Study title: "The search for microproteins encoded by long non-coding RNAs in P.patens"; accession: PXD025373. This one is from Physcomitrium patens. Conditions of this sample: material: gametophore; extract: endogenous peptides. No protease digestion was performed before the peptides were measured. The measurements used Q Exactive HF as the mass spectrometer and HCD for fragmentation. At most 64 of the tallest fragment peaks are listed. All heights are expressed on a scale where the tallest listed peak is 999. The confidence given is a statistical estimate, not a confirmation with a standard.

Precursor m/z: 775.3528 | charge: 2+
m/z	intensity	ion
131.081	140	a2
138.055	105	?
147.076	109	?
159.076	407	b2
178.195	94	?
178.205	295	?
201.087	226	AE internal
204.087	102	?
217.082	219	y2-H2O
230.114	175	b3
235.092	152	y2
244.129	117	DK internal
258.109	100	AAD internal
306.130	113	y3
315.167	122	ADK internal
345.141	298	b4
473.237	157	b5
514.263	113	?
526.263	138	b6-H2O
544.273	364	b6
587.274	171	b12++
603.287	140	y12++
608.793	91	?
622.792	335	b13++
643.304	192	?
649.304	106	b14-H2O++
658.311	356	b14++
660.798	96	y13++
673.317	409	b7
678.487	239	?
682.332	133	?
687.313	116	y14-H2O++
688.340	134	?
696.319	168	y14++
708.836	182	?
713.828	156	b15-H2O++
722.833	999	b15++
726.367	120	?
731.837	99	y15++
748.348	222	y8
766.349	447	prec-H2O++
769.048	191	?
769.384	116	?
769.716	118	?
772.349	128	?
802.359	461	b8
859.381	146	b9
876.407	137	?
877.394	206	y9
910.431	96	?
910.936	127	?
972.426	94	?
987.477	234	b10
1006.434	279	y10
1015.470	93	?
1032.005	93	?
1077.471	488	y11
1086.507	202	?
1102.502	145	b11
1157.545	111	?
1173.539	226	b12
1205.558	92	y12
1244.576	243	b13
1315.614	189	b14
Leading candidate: SAADKAEEGKDAAAES (99%)
Molecular formula: C61H100N18O29; Calculated mass: 1548.6904 Da; Precursor mass error: +0.4 ppm; Matched intensity: 73%; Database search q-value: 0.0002; Taxon: Physcomitrium patens; Measured neutral mass: 1548.691 Da; Order not fixed by the main ion series: none